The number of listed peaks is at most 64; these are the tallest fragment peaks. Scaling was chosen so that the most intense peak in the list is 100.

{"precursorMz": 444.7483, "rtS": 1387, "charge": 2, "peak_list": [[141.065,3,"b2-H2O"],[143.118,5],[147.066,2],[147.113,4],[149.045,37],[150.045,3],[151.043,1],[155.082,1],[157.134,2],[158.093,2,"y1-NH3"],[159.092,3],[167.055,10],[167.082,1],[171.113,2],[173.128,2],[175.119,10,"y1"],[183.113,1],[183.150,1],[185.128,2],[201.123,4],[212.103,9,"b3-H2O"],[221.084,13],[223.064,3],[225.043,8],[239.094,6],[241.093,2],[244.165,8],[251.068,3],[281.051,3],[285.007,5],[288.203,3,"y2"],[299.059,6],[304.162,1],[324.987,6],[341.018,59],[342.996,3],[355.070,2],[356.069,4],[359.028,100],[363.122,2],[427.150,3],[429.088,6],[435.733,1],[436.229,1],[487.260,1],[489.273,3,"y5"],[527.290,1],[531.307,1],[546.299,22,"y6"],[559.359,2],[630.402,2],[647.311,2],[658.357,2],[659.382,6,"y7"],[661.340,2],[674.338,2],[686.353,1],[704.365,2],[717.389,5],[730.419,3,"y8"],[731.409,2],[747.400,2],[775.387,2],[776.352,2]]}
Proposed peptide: GTALGGGSIR (probable)
Elemental formula: C36H65N13O13; Theoretical neutral mass: 887.4825 Da; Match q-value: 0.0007; Observed mass: 887.482 Da; Order taken from the database: G1-T2, G6-S8

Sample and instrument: Origin (species): Homo sapiens. Sample conditions: material: laser-microdissected glomeruli (FFPE kidney biopsy); clinical group: C3 glomerulonephritis. Protein digestion was performed with trypsin.